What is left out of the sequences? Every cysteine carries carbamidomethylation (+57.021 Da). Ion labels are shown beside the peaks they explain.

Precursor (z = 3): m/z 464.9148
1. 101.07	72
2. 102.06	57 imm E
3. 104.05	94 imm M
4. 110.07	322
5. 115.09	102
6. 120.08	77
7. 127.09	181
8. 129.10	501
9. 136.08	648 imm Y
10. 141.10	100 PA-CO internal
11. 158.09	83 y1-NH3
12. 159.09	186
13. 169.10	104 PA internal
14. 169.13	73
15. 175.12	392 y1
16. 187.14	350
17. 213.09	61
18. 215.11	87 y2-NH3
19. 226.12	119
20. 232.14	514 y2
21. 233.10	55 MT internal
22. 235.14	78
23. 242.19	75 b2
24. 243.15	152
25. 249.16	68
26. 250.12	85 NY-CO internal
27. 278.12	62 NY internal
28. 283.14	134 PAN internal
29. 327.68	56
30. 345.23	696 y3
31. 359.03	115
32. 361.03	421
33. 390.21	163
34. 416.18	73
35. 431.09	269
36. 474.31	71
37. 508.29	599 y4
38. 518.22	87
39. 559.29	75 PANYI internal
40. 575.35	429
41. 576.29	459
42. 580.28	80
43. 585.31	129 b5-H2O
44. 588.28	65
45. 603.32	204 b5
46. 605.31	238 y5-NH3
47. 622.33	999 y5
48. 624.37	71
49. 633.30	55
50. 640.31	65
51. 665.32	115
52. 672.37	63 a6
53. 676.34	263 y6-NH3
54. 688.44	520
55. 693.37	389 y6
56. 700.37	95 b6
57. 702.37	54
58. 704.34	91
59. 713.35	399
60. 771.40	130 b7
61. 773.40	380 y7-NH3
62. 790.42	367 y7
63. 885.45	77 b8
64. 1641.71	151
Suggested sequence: LKEMTPANYIGR
P(correct): 95%
Error: -0.4 ppm | Intensity explained: 54% | Bonds covered: 8 of 11 | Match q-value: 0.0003 | Order not fixed by the main ion series: L1-K2, E3-T5

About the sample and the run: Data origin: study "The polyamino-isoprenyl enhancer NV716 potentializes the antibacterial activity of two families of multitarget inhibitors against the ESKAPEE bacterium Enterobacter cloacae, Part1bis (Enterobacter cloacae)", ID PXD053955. Organism: Enterobacter cloacae. Experimental condition: strain: ATCC 23355; material: cell lysate; extract: streptavidin enrichment of click-labelled proteins. The protein sample was treated with trypsin for digestion. The instrument in this experiment was Q Exactive Plus. Multiply charged fragments may be listed at their singly charged m/z, since the data were charge-deconvoluted.